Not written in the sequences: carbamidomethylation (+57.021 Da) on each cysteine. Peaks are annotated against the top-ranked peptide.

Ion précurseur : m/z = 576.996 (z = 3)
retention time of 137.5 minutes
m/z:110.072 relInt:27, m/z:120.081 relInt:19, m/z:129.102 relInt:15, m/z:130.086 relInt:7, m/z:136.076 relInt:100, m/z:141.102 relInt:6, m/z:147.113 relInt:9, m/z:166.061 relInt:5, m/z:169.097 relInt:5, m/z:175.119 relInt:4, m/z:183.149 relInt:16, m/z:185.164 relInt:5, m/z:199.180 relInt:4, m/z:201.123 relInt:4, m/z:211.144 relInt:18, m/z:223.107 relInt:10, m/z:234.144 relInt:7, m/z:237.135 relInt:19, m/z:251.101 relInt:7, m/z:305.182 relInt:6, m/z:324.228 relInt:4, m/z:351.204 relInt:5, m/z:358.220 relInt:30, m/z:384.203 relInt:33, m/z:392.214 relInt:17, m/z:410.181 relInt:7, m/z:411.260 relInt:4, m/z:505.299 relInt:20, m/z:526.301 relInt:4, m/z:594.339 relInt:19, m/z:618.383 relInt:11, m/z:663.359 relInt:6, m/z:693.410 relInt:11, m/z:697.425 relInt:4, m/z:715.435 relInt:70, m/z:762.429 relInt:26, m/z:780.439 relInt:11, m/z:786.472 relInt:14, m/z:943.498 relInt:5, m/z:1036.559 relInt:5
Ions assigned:
110.072: immonium H
120.081: immonium F
129.102: y1-H2O
130.086: y1-NH3
136.076: immonium Y
141.102: int AP-CO
147.113: y1
169.097: int AP
183.149: int PL-CO
201.123: int LS
211.144: int PL
223.107: int SY-CO
234.144: y2
237.135: b2
251.101: int SY
305.182: y3
324.228: int PLL
358.220: y7 2+
384.203: b3
392.214: y4
411.260: int PLLS
505.299: y5
594.339: b5
618.383: y6
693.410: b6
697.425: y7-H2O
715.435: y7
762.429: b7-H2O
780.439: b7
786.472: y8
943.498: b8
1036.559: y10
Likeliest peptide: VHFPLVSYAPLLSASK
Confidence in the match: 99%
Share of listed intensity explained: 93% | Backbone bonds with an ion: 13 of 15 | Source protein: Tubulin alpha chain (110676106, A0A6I8U432) | Protein positions: 262-277 | Protein's organism: Aedes aegypti | Measured neutral mass: 1727.966 Da | Order not fixed by the main ion series: V1-H2, P4-L5

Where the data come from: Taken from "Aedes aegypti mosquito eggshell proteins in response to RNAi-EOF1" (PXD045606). Sample from Aedes aegypti aegypti. Cleavage enzyme: trypsin. Tandem mass spectra were obtained on Q Exactive Plus.